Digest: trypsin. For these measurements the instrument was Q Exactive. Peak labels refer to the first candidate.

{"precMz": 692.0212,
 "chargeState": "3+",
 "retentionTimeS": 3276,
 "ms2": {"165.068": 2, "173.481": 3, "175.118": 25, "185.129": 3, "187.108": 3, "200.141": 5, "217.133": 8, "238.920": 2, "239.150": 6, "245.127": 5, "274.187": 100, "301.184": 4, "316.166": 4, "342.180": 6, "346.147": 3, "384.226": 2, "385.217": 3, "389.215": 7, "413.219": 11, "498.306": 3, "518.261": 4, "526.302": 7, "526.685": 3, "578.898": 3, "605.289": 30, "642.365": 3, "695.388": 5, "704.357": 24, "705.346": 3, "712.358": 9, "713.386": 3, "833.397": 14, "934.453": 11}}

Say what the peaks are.
y1 (175.118), y2 (274.187), y3 (389.215), y4 (518.261), y5 (605.289), y6 (704.357), y7 (833.397), y8 (934.453), b2 (200.141), b3 (301.184), b6 (642.365), b7 (713.386), b7-H2O (695.388), int(AI) (185.129), int(VS) (187.108), int(PF-CO) (217.133), int(PF) (245.127), int(PFA) (316.166), int(PPF) (342.180), int(PPFA) (413.219), int(PPFAI) (526.302)

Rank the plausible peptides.
AKTPPFAIADQTEVSEDVR (almost certain, 99%)

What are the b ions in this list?
b2, b3, b6 and b7.